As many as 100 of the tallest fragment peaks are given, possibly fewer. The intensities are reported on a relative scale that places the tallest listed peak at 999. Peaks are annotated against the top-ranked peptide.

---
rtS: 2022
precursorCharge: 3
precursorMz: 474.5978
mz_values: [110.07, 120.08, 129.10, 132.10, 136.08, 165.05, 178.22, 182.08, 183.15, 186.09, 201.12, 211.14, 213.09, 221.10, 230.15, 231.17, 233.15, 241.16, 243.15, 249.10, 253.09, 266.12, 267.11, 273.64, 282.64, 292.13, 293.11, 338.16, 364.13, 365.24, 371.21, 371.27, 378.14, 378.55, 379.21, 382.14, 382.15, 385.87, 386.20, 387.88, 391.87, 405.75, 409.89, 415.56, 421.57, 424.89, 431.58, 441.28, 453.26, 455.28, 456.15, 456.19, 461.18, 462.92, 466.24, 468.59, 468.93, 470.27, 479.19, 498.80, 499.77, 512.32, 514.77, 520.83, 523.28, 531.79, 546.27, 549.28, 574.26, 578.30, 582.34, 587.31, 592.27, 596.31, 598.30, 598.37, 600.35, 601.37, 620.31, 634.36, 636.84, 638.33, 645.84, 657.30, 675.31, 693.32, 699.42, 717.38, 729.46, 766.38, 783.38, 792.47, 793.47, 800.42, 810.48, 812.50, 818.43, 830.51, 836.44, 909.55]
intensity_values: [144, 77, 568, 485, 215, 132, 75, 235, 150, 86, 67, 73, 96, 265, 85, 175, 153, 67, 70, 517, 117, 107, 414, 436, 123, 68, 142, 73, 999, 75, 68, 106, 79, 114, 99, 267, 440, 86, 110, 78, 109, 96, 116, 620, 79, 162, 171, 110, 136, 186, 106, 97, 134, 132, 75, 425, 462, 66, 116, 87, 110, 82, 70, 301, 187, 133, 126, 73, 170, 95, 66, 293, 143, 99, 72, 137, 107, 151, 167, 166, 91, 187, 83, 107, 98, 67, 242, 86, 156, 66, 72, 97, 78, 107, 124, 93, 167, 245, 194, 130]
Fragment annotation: 132.10 y1 +L, 231.17 y2 +V, 601.37 y5 +NKQ, 729.46 y6 +K, 365.24 y6 2+, 830.51 y7 +T, 520.83 y9 2+ +PI, 431.58 y11 3+ +HD, 267.11 b2 +EH, 382.14 b3 +D, 479.19 b4 +P, 592.27 b5 +I, 693.32 b6 +T, 596.31 b10 2+, 645.84 b11 2+ +V, 812.50 y7-H2O, 512.32 y9-NH3 2+, 249.10 b2-H2O, 364.13 b3-H2O, 461.18 b4-H2O, 574.26 b5-H2O, 675.31 b6-H2O, 338.16 b6-H2O 2+, 523.28 b9-H2O 2+, 587.31 b10-H2O 2+, 636.84 b11-H2O 2+, 468.59 parent-H2O 3+, 371.21 int. NKQ, 470.27 int. NKQV, 110.07 immonium H, 468.93 parent-H2O 3+ 13C
Sequences that fit:
* EHDPITKNKQVL (confidence 99%)
PTMs: none | Calculated mass: 1420.7674 Da | Precursor mass error: +2.9 ppm | Cleavages seen: 9 of 11 | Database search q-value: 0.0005 | Precursor neutral mass: 1420.772 Da | Residues the ladder does not order: N8-Q10

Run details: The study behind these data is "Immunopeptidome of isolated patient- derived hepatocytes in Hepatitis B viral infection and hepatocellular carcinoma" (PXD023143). Sample species: Homo sapiens. Peptides analyzed as is, no protease digest. MS/MS on Orbitrap Fusion Lumos, fragmentation by HCD.